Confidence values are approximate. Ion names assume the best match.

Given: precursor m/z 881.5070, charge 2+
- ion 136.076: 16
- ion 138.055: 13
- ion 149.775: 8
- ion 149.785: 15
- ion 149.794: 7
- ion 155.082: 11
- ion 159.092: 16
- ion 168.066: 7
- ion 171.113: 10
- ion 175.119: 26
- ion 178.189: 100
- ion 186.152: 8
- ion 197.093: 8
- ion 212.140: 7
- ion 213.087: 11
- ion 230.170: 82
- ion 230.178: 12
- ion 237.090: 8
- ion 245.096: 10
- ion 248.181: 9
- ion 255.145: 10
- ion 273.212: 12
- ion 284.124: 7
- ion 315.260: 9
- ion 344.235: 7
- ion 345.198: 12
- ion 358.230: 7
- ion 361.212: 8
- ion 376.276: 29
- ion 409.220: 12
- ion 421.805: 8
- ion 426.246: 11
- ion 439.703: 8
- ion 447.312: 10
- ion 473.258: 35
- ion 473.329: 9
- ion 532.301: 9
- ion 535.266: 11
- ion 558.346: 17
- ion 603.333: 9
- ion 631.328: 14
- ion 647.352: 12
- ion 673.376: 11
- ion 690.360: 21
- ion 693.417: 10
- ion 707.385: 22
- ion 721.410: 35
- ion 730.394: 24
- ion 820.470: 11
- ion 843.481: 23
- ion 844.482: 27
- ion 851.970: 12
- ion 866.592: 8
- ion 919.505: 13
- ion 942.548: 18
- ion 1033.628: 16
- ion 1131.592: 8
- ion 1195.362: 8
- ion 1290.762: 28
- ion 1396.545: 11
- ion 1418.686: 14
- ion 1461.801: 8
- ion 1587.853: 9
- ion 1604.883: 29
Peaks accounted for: y1 (175.12) | cleaved tag (230.17) | y2-NH3 (255.15) | a1 (273.21) | b2 (358.23) | y4-NH3 (409.22) | y4 (426.25) | b3 (473.26) | a5 (603.33) | b5 (631.33) | y7-NH3 (690.36) | y7 (707.39) | b6 (730.39) | y8 (820.47) | b7 (843.48) | b8 (942.55) | y15 (1461.80)
Top candidate: [TMT6plex]-AGDSAVLVLPPSPGPR, probability 99%
Mods: a TMT 6/10/11-plex tag on the N-terminus | Calculated monoisotopic mass: 1760.9988 Da | Mass error: +0.4 ppm | Intensity explained: 34% | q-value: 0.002 | Protein match: PDZ and LIM domain protein 2 (PDLIM2, Q96JY6) | Position in protein: 186-201 | Species: Homo sapiens | Neutral mass: 1760.999 Da | Order not fixed by the main ion series: S4-A5, P10-S12, P13-P15

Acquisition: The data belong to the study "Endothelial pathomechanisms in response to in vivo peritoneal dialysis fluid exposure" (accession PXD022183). Sample source (organism): Homo sapiens. The enzyme used for digestion was trypsin. Note that the data were acquired on Q Exactive with HCD fragmentation.